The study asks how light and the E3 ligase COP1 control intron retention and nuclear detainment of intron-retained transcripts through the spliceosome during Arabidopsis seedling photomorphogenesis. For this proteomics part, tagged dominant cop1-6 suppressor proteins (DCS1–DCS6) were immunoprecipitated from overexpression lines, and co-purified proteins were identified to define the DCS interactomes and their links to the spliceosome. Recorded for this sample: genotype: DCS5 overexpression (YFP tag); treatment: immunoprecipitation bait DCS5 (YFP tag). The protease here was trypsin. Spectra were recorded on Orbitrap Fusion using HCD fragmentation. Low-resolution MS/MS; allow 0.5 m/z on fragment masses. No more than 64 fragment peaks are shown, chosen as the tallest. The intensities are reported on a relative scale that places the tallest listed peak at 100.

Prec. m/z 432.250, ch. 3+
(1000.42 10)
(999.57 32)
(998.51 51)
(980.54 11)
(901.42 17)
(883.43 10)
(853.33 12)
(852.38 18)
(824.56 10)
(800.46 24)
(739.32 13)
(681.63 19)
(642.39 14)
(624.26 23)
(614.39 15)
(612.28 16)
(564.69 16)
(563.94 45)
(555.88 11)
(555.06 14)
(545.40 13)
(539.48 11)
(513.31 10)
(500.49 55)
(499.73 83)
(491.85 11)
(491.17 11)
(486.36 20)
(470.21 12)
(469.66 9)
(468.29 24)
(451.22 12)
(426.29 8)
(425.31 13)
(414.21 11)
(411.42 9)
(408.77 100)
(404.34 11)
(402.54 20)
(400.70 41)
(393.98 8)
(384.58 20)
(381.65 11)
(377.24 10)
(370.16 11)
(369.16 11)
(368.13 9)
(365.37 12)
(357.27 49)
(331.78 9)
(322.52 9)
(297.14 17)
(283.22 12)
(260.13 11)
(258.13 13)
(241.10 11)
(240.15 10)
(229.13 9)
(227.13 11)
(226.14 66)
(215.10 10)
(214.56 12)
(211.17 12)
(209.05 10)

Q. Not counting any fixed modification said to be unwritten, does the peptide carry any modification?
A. No modification to report.

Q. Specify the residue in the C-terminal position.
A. Lysine [K].

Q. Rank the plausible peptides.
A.
* APKPTGEKEPLK: 0.99

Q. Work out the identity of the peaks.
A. 260.13 y2; 297.14 b3; 357.27 y3; 377.24 b4-17; 400.70 y7(2+); 408.77 y11(3+); 451.22 y8(2+); 468.29 y4-18; 469.66 b9(2+); 486.36 y4; 499.73 y9(2+); 563.94 y10(2+); 612.28 y11(2+); 614.39 y5; 800.46 y7; 901.42 y8; 998.51 y9; 999.57 y9 M+1

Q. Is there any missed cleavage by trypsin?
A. Cleavage was missed after K8, for a total of 1.